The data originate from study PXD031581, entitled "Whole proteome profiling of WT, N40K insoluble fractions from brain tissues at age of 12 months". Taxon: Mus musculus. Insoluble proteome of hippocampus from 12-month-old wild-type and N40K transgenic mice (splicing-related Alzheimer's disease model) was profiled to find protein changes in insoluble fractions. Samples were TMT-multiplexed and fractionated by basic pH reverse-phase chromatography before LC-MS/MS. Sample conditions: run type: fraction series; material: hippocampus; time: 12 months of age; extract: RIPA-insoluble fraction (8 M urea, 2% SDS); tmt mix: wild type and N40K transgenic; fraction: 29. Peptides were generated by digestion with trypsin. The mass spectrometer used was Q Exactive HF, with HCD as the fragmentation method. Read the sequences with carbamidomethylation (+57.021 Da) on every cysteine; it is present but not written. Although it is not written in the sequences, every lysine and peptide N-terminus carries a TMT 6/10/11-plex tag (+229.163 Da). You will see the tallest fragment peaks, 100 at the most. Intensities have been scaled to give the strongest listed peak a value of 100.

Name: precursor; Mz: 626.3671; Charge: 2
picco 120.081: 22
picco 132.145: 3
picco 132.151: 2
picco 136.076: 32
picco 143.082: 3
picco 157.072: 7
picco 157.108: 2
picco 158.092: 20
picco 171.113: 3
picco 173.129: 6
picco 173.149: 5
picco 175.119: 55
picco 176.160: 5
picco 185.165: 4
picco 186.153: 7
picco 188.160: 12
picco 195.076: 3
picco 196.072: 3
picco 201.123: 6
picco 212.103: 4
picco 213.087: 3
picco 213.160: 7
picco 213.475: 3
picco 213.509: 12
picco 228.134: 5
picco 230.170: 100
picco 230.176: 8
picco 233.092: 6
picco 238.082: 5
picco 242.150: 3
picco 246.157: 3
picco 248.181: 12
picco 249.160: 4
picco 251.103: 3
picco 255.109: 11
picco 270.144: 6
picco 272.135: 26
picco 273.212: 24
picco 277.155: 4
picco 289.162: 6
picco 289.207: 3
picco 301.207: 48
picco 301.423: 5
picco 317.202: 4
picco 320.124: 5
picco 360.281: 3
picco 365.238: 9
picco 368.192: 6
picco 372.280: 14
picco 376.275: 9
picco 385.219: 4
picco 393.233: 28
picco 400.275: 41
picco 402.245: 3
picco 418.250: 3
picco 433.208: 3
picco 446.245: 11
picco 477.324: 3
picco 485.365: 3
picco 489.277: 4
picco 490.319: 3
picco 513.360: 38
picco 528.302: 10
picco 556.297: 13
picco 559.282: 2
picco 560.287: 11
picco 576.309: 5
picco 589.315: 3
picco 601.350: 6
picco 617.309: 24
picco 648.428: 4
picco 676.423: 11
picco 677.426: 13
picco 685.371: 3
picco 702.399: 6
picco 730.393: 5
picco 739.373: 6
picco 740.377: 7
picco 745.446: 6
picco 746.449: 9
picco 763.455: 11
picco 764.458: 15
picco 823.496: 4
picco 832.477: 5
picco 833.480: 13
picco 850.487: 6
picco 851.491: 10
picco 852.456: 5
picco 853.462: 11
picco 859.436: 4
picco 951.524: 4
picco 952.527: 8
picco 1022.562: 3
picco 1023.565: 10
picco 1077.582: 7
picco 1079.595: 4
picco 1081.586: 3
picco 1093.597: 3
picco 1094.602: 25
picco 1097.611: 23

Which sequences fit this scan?
AVLYSSLNR (very strong, 99%)

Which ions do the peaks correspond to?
{"175.119": "y(1)", "289.162": "y(2)", "402.245": "y(3)", "489.277": "y(4)", "576.309": "y(5)", "739.373": "y(6)", "852.456": "y(7)", "951.524": "y(8)", "301.207": "b(1)", "400.275": "b(2)", "513.360": "b(3)", "676.423": "b(4)", "763.455": "b(5)", "850.487": "b(6)", "157.108": "y(1)-H2O", "158.092": "y(1)-NH3", "272.135": "y(2)-NH3", "385.219": "y(3)-NH3", "559.282": "y(5)-NH3", "745.446": "b(5)-H2O", "832.477": "b(6)-H2O", "273.212": "a(1)", "372.280": "a(2)", "485.365": "a(3)", "648.428": "a(4)", "136.076": "imm Y", "230.170": "tag ion"}

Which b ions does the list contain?
b1, b2, b3, b4, b5 and b6.

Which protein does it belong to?
Protein phosphatase 1 regulatory subunit 29 (Elfn2, Q68FM6), residues 69 to 77.